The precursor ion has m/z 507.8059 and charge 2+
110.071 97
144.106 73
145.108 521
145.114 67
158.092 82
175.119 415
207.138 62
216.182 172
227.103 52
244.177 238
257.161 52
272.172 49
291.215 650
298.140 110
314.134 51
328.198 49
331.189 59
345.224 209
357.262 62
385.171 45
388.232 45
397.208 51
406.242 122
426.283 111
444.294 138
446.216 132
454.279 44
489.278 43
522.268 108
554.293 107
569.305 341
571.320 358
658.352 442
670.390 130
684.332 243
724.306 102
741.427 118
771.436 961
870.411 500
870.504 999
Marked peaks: intact tag at 145.108, y1-NH3 at 158.092, y1 at 175.119, a1 at 216.182, internal-PE at 227.103, b1 at 244.177, y2-NH3 at 257.161, internal-PEA at 298.140, internal-SPE at 314.134, y3-NH3 at 328.198, y3 at 345.224, b2 at 357.262, internal-SPEA at 385.171, internal-PEAV at 397.208, b3-H2O at 426.283, b3 at 444.294, y5-NH3 at 554.293, y5 at 571.320, y6 at 658.352, b5 at 670.390, b6 at 741.427, y7 at 771.436
Putative IDs:
1. [iTRAQ4plex]-VLSPEAVR [very high, 99%]
Modifications: an iTRAQ 4-plex tag on the N-terminus
Formula: C42[13C]3H79N12[15N]O13
Monoisotopic mass: 1013.5991 Da
Share of listed intensity explained: 55%
Backbone bonds with an ion: 6 of 7
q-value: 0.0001
Protein: Glutaminase kidney isoform, mitochondrial (Gls, D3Z7P3)
Measured neutral mass: 1013.597 Da
Order taken from the database: P4-E5

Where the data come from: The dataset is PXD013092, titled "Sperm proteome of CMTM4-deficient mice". Sample species: Mus musculus. The sample: material: sperm; itraq mix: Cmtm4 knockout and wild type. Proteolysis: trypsin. MS used: Q Exactive.